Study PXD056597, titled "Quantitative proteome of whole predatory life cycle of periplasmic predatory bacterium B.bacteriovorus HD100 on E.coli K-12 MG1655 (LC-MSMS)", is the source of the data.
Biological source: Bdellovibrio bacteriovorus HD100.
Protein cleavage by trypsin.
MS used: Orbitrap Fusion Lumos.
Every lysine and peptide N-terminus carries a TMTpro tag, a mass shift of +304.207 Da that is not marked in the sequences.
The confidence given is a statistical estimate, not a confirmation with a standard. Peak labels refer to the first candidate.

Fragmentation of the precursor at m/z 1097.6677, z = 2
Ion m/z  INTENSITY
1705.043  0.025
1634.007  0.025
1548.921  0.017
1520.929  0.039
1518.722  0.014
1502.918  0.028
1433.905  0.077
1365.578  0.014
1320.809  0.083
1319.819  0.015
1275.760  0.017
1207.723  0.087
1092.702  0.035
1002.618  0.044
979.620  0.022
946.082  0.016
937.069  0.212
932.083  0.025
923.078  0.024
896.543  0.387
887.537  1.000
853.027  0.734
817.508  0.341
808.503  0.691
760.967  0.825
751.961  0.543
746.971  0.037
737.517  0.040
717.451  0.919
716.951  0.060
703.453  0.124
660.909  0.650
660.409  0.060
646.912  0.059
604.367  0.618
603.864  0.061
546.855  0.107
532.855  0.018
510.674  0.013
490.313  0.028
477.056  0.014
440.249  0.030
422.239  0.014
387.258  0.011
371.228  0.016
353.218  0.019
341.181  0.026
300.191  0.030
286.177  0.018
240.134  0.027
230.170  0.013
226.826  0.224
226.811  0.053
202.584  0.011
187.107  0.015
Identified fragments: {"b(1) +K": 737.52, "b(3) +NQ": 979.62, "b(4) +L": 1092.70, "b(5) +D": 1207.72, "b(6) +L": 1320.81, "b(7) +I": 1433.91, "b(7)(2+)": 717.45, "b(8) +S": 1520.93, "b(8)(2+)": 760.97, "b(9) +L": 1634.01, "b(9)(2+)": 817.51, "b(10) +A": 1705.04, "b(10)(2+)": 853.03, "b(11)(2+) +S": 896.54, "b(12)(2+) +V": 946.08, "b(13)(2+) +L": 1002.62, "y(3)-18": 286.18, "b(8)-18": 1502.92, "b(8)-18(2+)": 751.96, "b(9)-18(2+)": 808.50, "b(11)-18(2+)": 887.54, "b(12)-18(2+)": 937.07, "SV internal": 187.11, "SVL internal": 300.19, "LASV internal": 371.23}
Candidate sequences:
1) KNQLDLISLASVLAT (almost certain, 99%)
Modifications: only the fixed ones
Precursor mass error: -1.0 ppm
Backbone bonds with an ion: 12 of 14
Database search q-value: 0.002
Species: Bdellovibrio bacteriovorus
Precursor neutral mass: 2193.321 Da
Order not fixed by the main ion series: N2-Q3, A14-T15